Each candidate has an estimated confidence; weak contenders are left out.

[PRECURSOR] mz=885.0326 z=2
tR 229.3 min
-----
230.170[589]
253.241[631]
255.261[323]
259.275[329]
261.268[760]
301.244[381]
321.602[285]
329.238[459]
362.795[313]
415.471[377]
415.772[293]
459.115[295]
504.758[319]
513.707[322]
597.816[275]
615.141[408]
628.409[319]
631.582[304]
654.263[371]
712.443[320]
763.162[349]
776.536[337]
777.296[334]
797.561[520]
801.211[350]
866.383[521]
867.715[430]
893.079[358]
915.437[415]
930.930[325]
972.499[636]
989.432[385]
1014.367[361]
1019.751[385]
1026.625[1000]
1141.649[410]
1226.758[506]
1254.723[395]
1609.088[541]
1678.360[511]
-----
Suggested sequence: [TMT6plex]-VWIN[Deamidated]GGDIILLGLR
Probability: 50%
Interpreted peaks: y7 797.561; y10 1026.625; y11 1141.649; y12 1254.723; b1 329.238; b3 628.409; b7 972.499; a1 301.244; whole tag 230.170

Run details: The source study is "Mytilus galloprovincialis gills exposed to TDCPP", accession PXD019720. Sample species: Mytilus galloprovincialis. Conditions of this sample: run type: fraction series; material: gills; mixed conditions: control, solvent control (acetone) and TDCPP 10 µg/L at 7 and 28 days; extract: high pH reversed-phase peptide fraction; fraction: fraction 7. Proteins were proteolysed with trypsin. Instrument | LTQ Orbitrap Elite.